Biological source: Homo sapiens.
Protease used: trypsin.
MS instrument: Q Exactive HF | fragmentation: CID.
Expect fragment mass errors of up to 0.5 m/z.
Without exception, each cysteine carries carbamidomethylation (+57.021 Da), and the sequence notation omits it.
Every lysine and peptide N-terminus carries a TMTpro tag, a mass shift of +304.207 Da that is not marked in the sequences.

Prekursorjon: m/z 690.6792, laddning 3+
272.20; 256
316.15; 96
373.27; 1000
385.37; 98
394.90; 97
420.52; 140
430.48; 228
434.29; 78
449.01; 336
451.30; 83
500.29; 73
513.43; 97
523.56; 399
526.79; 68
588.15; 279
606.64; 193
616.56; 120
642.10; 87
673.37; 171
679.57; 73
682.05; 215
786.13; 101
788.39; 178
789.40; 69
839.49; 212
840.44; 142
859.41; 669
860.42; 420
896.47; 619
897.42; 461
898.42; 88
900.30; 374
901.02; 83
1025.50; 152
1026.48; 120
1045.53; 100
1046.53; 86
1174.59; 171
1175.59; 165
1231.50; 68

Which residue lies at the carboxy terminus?
R = arginine.

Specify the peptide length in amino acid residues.
It contains 16 residues.

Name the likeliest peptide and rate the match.
EEGPAAWEGPNQDLPR
Confidence: confident
Alternative assignments: none

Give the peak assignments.
mz,ion
272.20,y2
385.37,y3
500.29,y4
839.49,y7
420.52,y7 2+
896.47,y8
449.01,y8 2+
1025.50,y9
513.43,y9 2+
606.64,y10 2+
642.10,y11 2+
434.29,b1
788.39,b5
394.90,b5 2+
859.41,b6
430.48,b6 2+
1045.53,b7
523.56,b7 2+
1174.59,b8
588.15,b8 2+
1231.50,b9
616.56,b9 2+
786.13,b12 2+
900.30,b14 2+
789.40,b5 M+1
840.44,y7 M+1
860.42,b6 M+1
1026.48,y9 M+1